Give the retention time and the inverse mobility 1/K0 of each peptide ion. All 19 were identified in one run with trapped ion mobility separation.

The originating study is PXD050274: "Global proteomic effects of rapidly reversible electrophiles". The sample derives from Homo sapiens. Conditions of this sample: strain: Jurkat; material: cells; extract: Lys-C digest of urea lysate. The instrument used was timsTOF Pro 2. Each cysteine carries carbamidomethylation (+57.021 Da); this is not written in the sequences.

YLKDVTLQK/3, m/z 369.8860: 21.7 min, 1/K0 0.711
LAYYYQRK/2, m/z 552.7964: 20.3 min, 1/K0 0.884
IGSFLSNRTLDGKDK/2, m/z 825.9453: 25.3 min, 1/K0 1.082
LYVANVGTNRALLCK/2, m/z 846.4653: 28.8 min, 1/K0 1.133
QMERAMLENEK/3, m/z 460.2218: 19.3 min, 1/K0 0.804
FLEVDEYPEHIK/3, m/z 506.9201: 30.1 min, 1/K0 0.800
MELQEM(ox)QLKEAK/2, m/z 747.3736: 21.5 min, 1/K0 1.025
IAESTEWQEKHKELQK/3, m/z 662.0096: 18.0 min, 1/K0 0.886
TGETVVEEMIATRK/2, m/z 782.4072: 32.3 min, 1/K0 1.050
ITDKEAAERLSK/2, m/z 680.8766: 16.9 min, 1/K0 0.952
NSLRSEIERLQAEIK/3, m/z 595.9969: 35.4 min, 1/K0 0.864
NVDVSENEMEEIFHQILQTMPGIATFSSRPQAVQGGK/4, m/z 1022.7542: 56.2 min, 1/K0 1.160
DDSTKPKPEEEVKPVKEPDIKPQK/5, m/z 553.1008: 19.3 min, 1/K0 0.875
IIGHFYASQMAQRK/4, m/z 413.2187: 23.2 min, 1/K0 0.742
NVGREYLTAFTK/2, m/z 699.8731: 29.1 min, 1/K0 0.980
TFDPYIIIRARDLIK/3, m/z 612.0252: 40.4 min, 1/K0 0.852
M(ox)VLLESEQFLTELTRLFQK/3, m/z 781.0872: 55.6 min, 1/K0 0.995
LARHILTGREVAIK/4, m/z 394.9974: 20.6 min, 1/K0 0.737
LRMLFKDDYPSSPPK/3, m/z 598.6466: 28.0 min, 1/K0 0.865